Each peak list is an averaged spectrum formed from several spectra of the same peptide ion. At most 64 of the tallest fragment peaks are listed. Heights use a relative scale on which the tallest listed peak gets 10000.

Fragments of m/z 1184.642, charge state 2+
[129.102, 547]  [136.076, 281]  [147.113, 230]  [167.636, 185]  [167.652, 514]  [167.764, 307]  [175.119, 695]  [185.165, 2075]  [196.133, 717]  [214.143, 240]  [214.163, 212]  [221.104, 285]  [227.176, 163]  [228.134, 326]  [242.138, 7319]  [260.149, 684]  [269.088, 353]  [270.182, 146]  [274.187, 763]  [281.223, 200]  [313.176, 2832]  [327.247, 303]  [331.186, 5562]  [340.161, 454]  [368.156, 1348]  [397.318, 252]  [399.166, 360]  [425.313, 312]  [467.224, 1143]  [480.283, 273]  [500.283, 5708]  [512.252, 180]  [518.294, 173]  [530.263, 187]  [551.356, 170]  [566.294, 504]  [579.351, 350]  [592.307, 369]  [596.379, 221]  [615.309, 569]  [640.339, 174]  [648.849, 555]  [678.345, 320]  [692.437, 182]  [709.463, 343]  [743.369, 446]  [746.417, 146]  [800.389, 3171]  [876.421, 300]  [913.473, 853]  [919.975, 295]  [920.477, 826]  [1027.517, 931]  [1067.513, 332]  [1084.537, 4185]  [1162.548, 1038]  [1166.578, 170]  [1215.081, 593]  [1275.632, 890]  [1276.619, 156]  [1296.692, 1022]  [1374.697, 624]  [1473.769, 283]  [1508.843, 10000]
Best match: M[+15.9949]ASRGVNKVILVGNLGQDPEVR (very strong)
Formula: C100H174N32O32S | Calculated monoisotopic mass: 2367.2693 Da | Intensity explained: 47% | Source protein: Single-stranded DNA-binding protein (ssb, P0AGE0) | Location: 1-22
What each peak is: 175.119 -> y1+ | 227.176 -> int. IL | 228.134 -> int. NL | 270.182 -> int. LVG | 274.187 -> y2+ | 425.313 -> int. VILV | 500.283 -> y4+ | 592.307 -> y11++ | 615.309 -> y5+ | 640.339 -> y12-NH3++ | 648.849 -> y12++ | 743.369 -> y6+ | 746.417 -> y14-NH3++ | 800.389 -> y7+ | 913.473 -> y8+ | 1027.517 -> y9+ | 1067.513 -> y10-NH3+ | 1084.537 -> y10+ | 1166.578 -> y11-NH3+ | 1296.692 -> y12+ | 1508.843 -> y14+

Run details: Sample from Escherichia coli. Fragmentation used: HCD.